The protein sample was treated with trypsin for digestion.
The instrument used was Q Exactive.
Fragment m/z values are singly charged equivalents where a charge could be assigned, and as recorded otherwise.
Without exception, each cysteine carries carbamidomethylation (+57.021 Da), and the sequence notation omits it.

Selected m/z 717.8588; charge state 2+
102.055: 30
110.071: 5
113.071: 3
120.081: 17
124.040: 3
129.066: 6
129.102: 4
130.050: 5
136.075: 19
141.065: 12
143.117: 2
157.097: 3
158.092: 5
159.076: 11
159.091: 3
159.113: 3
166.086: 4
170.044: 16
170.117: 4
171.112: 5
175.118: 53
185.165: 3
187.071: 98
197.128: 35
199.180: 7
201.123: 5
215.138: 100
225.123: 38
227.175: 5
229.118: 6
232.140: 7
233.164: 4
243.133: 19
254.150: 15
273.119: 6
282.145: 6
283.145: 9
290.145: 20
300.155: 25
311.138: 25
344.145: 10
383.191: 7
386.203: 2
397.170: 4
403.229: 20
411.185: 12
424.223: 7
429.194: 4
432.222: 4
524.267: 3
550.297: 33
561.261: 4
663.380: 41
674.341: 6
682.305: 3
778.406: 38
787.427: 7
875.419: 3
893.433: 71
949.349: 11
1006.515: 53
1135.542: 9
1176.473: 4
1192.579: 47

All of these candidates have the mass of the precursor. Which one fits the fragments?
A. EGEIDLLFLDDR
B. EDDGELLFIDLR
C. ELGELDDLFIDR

Choose C, ELGELDDLFIDR.

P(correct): 99%
Marked peaks: 102.055 a1, 120.081 F immonium, 143.117 LG-CO internal, 158.092 y1-NH3, 159.076 GE-CO internal, 171.112 LG internal, 175.118 y1, 187.071 GE internal, 201.123 LD-CO internal, 215.138 a2, 225.123 b2-H2O, 229.118 LD internal, 243.133 b2, 273.119 y2-NH3, 282.145 b3-H2O, 290.145 y2, 300.155 b3, 344.145 LDD internal, 386.203 y3-NH3, 403.229 y3, 411.185 b4-H2O, 429.194 b4, 524.267 b5-H2O, 550.297 y4, 663.380 y5, 778.406 y6, 875.419 y7-H2O, 893.433 y7, 1006.515 y8, 1192.579 y10